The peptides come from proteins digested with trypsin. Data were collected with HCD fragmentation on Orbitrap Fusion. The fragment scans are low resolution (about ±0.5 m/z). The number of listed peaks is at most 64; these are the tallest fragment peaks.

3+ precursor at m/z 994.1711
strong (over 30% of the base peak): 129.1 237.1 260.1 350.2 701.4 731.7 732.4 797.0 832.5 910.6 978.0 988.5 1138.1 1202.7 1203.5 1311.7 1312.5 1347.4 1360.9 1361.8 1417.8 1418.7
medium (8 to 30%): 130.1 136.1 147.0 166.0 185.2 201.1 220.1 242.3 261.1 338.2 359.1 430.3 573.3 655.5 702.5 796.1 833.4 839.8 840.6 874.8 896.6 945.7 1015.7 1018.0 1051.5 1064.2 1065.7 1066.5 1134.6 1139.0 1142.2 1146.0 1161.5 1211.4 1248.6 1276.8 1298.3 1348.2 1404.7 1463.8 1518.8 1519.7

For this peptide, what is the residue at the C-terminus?
K = lysine.

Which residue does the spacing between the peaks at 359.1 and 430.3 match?
Observed 71.2, residue mass 71.0, matched to alanine (A).

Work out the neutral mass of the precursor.
2979.491 Da, the result of (m/z minus 1.00728) times 3.

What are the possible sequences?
{"LNLGTREMFREDEPMPLTSGEFAVLK": 0.99}

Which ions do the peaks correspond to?
129.1 = y1-H2O, 147.0 = y1, 260.1 = y2, 359.1 = y3, 430.3 = y4, 655.5 = b6, 731.7 = b12^2, 796.1 = b13^2 or b21-H2O^3, 874.8 = b23^3 or y23-H2O^3, 910.6 = b15^2, 945.7 = b25^3, 988.5 = p-H2O^3, 1015.7 = b17^2, 1138.1 = b20^2, 1161.5 = y11, 1202.7 = b21^2, 1311.7 = b23^2, 1360.9 = b24^2, 1417.8 = b25^2, 1518.8 = y14, 1519.7 = y14 M+1

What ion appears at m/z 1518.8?
The ion at m/z 1518.8 is y14, corresponding to the last 14 residues (EPMPLTSGEFAVLK), charge 1+.

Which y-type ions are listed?
y1, y2, y3, y4, y11 and y14.